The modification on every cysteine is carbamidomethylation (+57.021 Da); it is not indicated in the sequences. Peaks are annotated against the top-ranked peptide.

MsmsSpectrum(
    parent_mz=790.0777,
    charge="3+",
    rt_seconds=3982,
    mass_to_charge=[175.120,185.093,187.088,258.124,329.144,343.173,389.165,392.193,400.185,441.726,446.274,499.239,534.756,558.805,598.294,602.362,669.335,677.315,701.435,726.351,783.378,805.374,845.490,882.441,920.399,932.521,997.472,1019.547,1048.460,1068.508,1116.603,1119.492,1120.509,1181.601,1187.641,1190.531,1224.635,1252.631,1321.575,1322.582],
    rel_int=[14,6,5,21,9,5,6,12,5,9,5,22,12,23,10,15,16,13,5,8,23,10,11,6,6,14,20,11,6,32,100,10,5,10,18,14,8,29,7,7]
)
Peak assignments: 175.120 (y1), 446.274 (y4), 602.362 (y6), 701.435 (y7), 845.490 (y9), 932.521 (y10), 1019.547 (y11), 1116.603 (y12), 558.805 (y12^2+), 1187.641 (y13), 343.173 (b3), 598.294 (b6), 669.335 (b7), 726.351 (b8), 783.378 (b9), 392.193 (b9^2+), 882.441 (b10), 441.726 (b10^2+), 997.472 (b11), 499.239 (b11^2+), 1068.508 (b12), 534.756 (b12^2+), 1181.601 (b13), 1252.631 (b14), 1224.635 (a14), 185.093 (internal SP), 329.144 (internal GGVD)
What it could be:
#1 RADSPAAGGVDALAPSSGSVGVAISR | 99%
Theoretical neutral mass: 2367.2142 Da
Explained intensity: 80%
Bonds covered: 17 of 25
Protein's organism: Chlamydomonas reinhardtii
Observed mass: 2367.211 Da
Stretches of unproven order: R1-D3, S4-A6, G18-S19, G21-V22, A23-S25

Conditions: Species: Chlamydomonas reinhardtii. The protein sample was treated with trypsin for digestion. Source instrument: Orbitrap Exploris 480.